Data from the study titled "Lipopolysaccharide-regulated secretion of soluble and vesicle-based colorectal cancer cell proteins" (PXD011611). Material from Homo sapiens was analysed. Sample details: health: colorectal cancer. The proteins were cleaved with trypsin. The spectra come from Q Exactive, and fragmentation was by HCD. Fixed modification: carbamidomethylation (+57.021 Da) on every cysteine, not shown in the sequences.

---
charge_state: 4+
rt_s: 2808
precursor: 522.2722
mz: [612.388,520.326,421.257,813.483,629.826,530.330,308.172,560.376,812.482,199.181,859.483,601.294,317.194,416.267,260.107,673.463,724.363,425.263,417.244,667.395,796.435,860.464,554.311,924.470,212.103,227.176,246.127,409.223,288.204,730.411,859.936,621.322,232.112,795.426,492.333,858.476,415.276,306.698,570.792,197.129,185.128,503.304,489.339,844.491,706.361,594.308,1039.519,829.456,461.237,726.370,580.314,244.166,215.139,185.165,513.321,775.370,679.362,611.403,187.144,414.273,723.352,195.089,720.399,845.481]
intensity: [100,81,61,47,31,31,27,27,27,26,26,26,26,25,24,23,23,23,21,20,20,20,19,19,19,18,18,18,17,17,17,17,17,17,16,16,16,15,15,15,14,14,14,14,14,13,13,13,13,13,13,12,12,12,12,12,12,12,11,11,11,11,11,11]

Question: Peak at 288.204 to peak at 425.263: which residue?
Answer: The spacing of 137.059 matches histidine (H), whose residue mass is 137.059.

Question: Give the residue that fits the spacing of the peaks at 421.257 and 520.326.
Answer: A gap of 99.069 fits valine (V), residue mass 99.068.

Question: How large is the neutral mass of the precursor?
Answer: The neutral mass is 2085.060 Da, from (m/z − 1.00728) × 4.

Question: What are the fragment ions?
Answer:
b2: 195.089
y2: 288.204
b3: 308.172
b4: 421.257
y3: 425.263
a5: 492.333
b5: 520.326
y4: 554.311
y9^2: 570.792
y5: 667.395
y13-NH3^2: 775.370
y6: 796.435
y8: 1039.519

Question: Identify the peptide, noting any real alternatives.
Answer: HGLLVPNNTTDQELQ[Deamidated]HIR (high)

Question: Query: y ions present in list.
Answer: y2, y3, y4, y5, y6, y8 and y9.

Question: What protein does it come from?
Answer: Eukaryotic translation initiation factor 6 (EIF6, P56537), residues 68 to 85.

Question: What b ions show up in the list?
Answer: b2, b3, b4 and b5.

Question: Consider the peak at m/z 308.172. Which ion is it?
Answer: m/z 308.172 is b3: the first 3 residues (HGL), charge 1+.